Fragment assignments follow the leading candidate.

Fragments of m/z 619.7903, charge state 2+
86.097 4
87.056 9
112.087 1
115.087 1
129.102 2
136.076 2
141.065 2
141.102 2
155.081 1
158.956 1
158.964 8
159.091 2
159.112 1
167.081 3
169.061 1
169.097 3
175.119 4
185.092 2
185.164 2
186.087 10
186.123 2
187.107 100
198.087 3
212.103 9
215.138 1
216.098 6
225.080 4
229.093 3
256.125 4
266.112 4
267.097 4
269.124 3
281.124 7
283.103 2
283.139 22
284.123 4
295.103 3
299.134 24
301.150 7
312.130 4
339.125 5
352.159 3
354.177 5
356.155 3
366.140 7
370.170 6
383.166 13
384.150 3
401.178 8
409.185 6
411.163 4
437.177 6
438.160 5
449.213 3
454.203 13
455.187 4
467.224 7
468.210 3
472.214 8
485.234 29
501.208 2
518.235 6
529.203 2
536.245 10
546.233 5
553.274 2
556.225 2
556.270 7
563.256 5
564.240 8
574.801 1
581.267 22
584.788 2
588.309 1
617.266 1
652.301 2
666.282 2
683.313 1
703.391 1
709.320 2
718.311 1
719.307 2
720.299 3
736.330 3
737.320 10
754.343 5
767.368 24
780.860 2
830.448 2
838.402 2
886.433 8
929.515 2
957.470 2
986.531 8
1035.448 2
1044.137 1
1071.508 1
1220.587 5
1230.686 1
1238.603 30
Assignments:
y2: 187.11
y3: 301.15
y5: 485.23
y6: 556.27
y8: 767.37
y9: 838.40
b2: 186.09
b4: 401.18
b5: 472.21
b7: 683.31
b8: 754.34
y2-H2O: 169.10
y3-H2O: 283.14
y3-NH3: 284.12
y4-H2O: 370.17
y5-H2O: 467.22
y5-NH3: 468.21
y7-H2O: 652.30
b2-NH3: 169.06
b3-NH3: 283.10
b4-H2O: 383.17
b4-NH3: 384.15
b5-H2O: 454.20
b5-NH3: 455.19
b7-NH3: 666.28
b8-H2O: 736.33
b8-NH3: 737.32
b11-NH3: 1035.45
PS-H2O internal: 167.08
PS internal: 185.09
NT-H2O internal: 198.09
PN internal: 212.10
NT internal: 216.10
NN internal: 229.09
APS internal: 256.13
PSN-H2O internal: 281.12
PSN internal: 299.13
APNA internal: 354.18
PNAPSN internal: 581.27
N immonium: 87.06
Putative peptide: ANNTAPNAPSNPA - high, 99%
Calculated monoisotopic mass: 1237.5687 Da; Mass error: -2.2 ppm; Intensity explained: 64%; Bonds covered: 7 of 12; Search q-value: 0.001; Protein match: Putative Surface associated S-layer protein (NCAV_0187, A0A2K5AP30); Location: 296-308

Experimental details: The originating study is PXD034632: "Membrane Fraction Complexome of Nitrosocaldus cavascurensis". The biological source of the sample is Candidatus Nitrosocaldus cavascurensis. Recorded for this sample: material: cell membrane fraction; medium: freshwater medium with 1 mM ammonium chloride and 1 mM pyruvate; setting: bioreactor batch culture at 68 °C, pH 7.0; extract: n-dodecyl-beta-D-maltoside solubilized membrane proteins, blue-native PAGE gel bands. Cleaved with trypsin. Spectra from Q Exactive HF. The software merged each recognised isotope cluster into one peak at charge 1.